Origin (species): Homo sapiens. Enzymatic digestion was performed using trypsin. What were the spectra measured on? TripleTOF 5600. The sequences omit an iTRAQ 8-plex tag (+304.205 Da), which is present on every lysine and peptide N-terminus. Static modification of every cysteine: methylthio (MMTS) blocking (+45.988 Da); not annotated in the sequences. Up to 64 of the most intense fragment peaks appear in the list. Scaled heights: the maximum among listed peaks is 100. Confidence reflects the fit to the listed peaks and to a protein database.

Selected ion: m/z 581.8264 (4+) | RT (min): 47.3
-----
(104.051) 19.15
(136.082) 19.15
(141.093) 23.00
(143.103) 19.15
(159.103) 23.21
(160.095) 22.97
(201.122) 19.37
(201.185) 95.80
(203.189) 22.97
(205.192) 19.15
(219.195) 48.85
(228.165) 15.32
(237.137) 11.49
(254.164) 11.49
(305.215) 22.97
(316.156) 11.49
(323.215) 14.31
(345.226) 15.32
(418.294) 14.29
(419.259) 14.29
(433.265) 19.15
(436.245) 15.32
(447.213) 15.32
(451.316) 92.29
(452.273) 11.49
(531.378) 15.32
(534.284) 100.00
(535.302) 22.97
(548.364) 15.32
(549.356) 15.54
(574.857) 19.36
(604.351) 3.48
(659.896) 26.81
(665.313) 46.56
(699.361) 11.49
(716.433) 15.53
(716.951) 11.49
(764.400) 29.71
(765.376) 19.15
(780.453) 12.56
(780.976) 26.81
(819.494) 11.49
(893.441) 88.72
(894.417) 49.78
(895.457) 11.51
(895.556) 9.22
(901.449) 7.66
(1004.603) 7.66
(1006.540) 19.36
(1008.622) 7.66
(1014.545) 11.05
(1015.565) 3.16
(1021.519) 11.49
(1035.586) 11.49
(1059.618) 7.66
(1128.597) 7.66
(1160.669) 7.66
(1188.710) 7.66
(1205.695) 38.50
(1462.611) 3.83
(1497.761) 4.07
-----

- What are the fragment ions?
  imm M at 104.051; intact tag at 305.215; b1 at 419.259; y1 at 451.316; b2 at 534.284; y9^2 at 659.896; b3 at 665.313; y10^2 at 716.433; b4 at 764.400; y4-H2O at 780.453; b5 at 893.441; y8 at 1205.695

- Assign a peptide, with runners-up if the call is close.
  1. NDMVELLGPRPFAEK - 99%